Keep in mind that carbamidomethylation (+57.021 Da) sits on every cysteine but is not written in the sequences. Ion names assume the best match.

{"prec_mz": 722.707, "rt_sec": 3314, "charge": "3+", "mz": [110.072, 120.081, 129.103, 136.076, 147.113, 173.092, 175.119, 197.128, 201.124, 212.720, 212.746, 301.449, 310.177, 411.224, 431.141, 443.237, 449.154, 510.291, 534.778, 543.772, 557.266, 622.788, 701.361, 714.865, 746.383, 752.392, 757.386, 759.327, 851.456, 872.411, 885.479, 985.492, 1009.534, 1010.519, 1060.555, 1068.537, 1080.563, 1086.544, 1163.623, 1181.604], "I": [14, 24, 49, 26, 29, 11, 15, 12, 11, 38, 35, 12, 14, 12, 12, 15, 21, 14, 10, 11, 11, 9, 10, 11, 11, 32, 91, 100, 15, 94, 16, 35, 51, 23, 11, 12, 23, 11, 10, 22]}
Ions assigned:
- 147.113: y1
- 310.177: y2
- 411.224: y3
- 510.291: y4
- 752.392: y6
- 851.456: y7
- 1009.534: y9
- 1080.563: y10
- 1181.604: y11
- 557.266: b5
- 759.327: b7
- 872.411: b8
- 985.492: b9
- 1086.544: b10
- 543.772: b10^2
- 1010.519: b19^2
- 129.103: y1-H2O
- 1163.623: y11-H2O
- 1068.537: b10-H2O
- 534.778: b10-H2O^2
- 173.092: int TA
- 201.124: int TV
- 136.076: imm(Y)
Proposed sequence: RDGIDSDIITAGTVNQVTYK
Assignment confidence: 99%
Theoretical neutral mass: 2165.0964 Da; Bond coverage: 12 of 19; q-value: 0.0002; Protein match: protein-tyrosine-phosphatase (ptprh, A0A8M6YYB8); Location: 56-75; Precursor neutral mass: 2165.099 Da

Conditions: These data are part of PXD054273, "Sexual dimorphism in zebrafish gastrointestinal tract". This sample is of Danio rerio origin. The sample: material: gastrointestinal tract. The digesting enzyme was trypsin. These are HCD spectra acquired on Q Exactive HF.